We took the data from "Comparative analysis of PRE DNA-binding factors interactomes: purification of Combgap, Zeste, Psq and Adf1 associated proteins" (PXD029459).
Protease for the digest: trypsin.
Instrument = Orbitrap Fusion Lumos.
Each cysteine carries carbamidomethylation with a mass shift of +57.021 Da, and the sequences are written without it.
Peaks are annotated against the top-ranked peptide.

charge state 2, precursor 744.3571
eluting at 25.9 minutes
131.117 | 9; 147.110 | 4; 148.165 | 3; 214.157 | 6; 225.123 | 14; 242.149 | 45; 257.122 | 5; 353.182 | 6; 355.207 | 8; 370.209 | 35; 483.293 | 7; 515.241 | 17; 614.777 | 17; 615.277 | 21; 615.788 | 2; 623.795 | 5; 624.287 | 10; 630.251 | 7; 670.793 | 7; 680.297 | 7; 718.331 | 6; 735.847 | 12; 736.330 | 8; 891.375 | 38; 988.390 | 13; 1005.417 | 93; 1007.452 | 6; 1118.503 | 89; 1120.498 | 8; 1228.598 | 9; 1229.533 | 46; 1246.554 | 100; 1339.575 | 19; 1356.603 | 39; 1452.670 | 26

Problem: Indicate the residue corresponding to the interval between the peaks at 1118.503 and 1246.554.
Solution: The distance between the peaks is 128.051, which fits the residue mass of glutamine (Q), 128.059.

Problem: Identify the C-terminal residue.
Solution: Lysine, K.

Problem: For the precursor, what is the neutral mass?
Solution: The calculation (m/z − 1.00728) × 2 returns 1486.700 Da.

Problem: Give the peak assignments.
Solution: 147.11: y1 +K, 355.21: y3 +HA, 515.24: y4 +C, 891.38: y7 +FND, 1005.42: y8 +N, 1118.50: y9 +L, 1246.55: y10 +Q, 623.80: y10++, 242.15: b2 +IQ, 370.21: b3 +Q, 483.29: b4 +L, 988.39: y8-NH3, 1229.53: y10-NH3, 614.78: y10-H2O++, 615.28: y10-NH3++, 1356.60: y11-H2O, 225.12: b2-NH3, 353.18: b3-NH3, 214.16: a2, 735.85: p-NH3++, 257.12: int(QQ)

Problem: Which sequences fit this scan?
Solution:
1. IQQLNFNDCHAK (near certain, 99%)

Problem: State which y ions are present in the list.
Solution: y1, y3, y4, y7, y8, y9 and y10.

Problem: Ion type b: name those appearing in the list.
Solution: b2, b3 and b4.

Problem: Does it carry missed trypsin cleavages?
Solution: No.

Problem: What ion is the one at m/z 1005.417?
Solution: The signal at m/z 1005.417 is annotated y8: the last 8 residues (NFNDCHAK), charge 1+.